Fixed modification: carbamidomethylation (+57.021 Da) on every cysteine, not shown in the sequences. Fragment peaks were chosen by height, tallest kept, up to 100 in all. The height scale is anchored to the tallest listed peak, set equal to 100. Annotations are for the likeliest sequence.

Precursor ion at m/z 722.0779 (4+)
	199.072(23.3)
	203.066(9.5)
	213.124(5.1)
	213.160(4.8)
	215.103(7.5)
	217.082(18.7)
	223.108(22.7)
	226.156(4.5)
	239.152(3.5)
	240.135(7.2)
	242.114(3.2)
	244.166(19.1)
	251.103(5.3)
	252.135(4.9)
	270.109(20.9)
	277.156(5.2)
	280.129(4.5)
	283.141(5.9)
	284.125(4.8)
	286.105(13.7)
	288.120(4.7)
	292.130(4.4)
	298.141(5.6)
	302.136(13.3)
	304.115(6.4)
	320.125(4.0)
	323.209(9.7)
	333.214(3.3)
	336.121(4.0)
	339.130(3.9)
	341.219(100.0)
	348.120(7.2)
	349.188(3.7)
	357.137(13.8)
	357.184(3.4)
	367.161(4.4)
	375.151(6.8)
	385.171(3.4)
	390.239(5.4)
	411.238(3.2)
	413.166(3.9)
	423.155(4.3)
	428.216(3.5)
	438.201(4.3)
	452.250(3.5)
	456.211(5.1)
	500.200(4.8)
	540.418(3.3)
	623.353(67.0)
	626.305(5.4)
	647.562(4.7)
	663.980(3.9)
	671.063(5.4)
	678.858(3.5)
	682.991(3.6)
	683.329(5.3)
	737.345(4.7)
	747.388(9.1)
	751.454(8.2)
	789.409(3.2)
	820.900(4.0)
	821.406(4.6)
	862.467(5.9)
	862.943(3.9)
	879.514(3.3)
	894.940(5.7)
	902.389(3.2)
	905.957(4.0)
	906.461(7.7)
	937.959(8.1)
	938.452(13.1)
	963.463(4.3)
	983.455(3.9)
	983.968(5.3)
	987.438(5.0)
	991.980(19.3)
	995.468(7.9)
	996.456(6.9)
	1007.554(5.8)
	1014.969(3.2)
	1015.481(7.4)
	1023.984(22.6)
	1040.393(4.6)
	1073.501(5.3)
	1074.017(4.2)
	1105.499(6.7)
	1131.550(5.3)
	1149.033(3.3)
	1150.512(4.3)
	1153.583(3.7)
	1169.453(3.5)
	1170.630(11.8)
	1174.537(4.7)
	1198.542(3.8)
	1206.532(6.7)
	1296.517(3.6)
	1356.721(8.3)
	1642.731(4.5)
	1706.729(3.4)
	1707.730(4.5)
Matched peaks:
y2 244.166
y3 341.219
y6 623.353
y7 751.454
y8 879.514
y9 1007.554
y10 1170.630
y11 1356.721
y11²⁺ 678.858
y12²⁺ 747.388
y13²⁺ 820.900
y15²⁺ 937.959
y16²⁺ 995.468
y16³⁺ 663.980
y17²⁺ 1023.984
y17³⁺ 682.991
y18²⁺ 1105.499
y18³⁺ 737.345
y19²⁺ 1149.033
y20²⁺ 1206.532
b3 288.120
b4 375.151
y2-H2O 226.156
y3-H2O 323.209
y4-NH3 452.250
y15-CH4SO²⁺ 905.957
y16-CH4SO²⁺ 963.463
y17-CH4SO²⁺ 991.980
y17-H2O²⁺ 1014.969
y17-NH3²⁺ 1015.481
y18-CH4SO²⁺ 1073.501
y20-CH4SO²⁺ 1174.537
b3-H2O 270.109
b4-H2O 357.137
b5-H2O 456.211
int. SE-H2O 199.072
int. DS 203.066
int. VD 215.103
int. SE 217.082
int. SY-CO 223.108
int. SY 251.103
int. PGQ 283.141
int. SVD-H2O 284.125
int. SES-H2O 286.105
int. YQ 292.130
int. SVD 302.136
int. SES 304.115
int. YGN[+0.9840] 336.121
int. QKPG 411.238
int. DSYG 423.155
y17³⁺ iso1 683.329
y13²⁺ iso1 821.406
y15-CH4SO²⁺ iso1 906.461
y15²⁺ iso1 938.452
y18-CH4SO²⁺ iso1 1074.017
Peptide: ASESVDSYGN[+0.9840]SFM[+15.9949]HWYQQKPGQPPK (99%)
Formula: C128H181N33O42S
Monoisotopic mass: 2884.2763 Da
Precursor error: +2.2 ppm
Stretches of unproven order: A1-E3, S11-F12, P20-Q22, P24-K25

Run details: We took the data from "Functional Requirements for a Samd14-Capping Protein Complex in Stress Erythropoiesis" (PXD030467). Sample conditions: organism: Mus musculus; material: G1E-ΔEnh cells, anti-HA pulldown. Measurements were performed with Q Exactive as the instrument.